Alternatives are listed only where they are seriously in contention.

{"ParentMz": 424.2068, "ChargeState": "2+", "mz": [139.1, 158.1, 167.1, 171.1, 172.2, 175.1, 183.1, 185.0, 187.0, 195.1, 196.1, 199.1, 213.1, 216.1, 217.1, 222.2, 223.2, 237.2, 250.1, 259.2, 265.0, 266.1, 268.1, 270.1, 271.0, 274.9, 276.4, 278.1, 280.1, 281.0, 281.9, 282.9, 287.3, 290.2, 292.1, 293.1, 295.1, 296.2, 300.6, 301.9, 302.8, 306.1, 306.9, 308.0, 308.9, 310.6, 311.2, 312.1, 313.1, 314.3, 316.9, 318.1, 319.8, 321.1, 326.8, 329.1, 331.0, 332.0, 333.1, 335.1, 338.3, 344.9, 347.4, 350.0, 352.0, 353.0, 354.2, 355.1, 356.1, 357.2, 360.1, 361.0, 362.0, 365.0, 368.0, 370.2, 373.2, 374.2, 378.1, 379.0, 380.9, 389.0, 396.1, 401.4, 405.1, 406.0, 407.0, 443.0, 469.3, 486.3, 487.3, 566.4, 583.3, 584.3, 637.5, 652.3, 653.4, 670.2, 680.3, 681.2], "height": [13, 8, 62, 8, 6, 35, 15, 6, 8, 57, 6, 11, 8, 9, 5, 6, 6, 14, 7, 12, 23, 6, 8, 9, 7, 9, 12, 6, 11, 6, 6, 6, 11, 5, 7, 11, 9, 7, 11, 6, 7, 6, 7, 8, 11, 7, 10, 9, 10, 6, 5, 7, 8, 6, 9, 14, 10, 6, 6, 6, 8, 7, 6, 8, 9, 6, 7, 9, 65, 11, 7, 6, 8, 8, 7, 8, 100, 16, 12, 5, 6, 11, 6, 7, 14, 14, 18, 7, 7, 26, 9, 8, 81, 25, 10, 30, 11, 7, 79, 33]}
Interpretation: S(+79.97)PPIPTR
Reliability: 0.99
Calculated monoisotopic mass: 846.4001 Da
Precursor error: -1.2 ppm
Backbone bonds with an ion: 5 of 6
Peak assignments: 158.1 y1-NH3+, 167.1 b2-H3PO4+, 175.1 y1+, 265.0 b2+, 356.1 y3-NH3+, 357.2 y3-NH3+ isotope, 362.0 b3+, 373.2 y3+, 374.2 y3+ isotope, 486.3 y4+, 487.3 y4+ isotope, 583.3 y5+, 584.3 y5+ isotope, 680.3 y6+, 681.2 y6+ isotope

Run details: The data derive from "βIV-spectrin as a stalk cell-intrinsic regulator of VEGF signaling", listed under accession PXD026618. The sample material stems from Mus musculus. Mass spectrometer used: Orbitrap Fusion Lumos. MS2 resolution: low (0.5 m/z tolerance).